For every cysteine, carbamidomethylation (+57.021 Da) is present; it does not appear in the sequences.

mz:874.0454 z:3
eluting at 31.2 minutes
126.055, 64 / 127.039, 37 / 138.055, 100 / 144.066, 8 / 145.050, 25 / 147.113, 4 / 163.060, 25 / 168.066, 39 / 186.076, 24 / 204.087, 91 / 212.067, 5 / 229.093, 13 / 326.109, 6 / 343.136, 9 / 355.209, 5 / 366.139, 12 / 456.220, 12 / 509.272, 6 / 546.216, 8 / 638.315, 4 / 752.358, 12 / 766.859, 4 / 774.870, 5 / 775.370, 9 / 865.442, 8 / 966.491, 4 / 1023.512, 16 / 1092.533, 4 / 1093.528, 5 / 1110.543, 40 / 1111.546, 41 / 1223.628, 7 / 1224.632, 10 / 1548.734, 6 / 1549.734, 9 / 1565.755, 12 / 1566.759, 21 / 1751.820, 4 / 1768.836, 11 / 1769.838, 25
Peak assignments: 138.06 -> HexNAc fragment | 204.09 -> HexNAc | 1111.55 -> y10 13C | 1110.54 -> y10 | 168.07 -> HexNAc-2H2O | 186.08 -> HexNAc-H2O | 1566.76 -> Y0 13C | 1023.51 -> y9 | 229.09 -> b2 | 366.14 -> HexHexNAc | 456.22 -> b4 | 752.36 -> y6 | 1565.76 -> Y0 | 1768.84 -> Y1 | 1224.63 -> y11 13C | 343.14 -> b3 | 144.07 -> HexNAc fragment | 865.44 -> y7 | 1223.63 -> y11 | 326.11 -> b3-NH3 | 509.27 -> y4 | 1093.53 -> y10-H2O 13C | 212.07 -> b2-NH3 | 966.49 -> y8 | 638.32 -> y5 | 1092.53 -> y10-H2O | 147.11 -> y1
Proposed peptides:
#1 NNN[Glycan:HexNAc2Hex4]ISGTLNENTFK [high, 90%]
PTMs: an N-glycan of composition HexNAc2Hex4 on N3
Precursor mass error: -1.5 ppm
Protein match: SFRICE_040026 (SFRICE_040026, A0A2H1WNK9)
Location: 350-363
Protein's organism: Spodoptera frugiperda
Residues the ladder does not order: N11-F13

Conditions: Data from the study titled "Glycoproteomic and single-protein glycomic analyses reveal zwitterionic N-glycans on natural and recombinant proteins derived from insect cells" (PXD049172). Organisms in this study: Spodoptera frugiperda and Trichoplusia ni. Sample conditions: strain: Sf9; material: whole cell lysate; medium: IPL-41 medium without additives; time: 4 days; extract: tryptic glycopeptides, IP-HILIC enriched; fraction: IP-HILIC fraction 37. Proteins were cut into peptides with trypsin. The mass spectrometer used for acquisition was Orbitrap Exploris 480.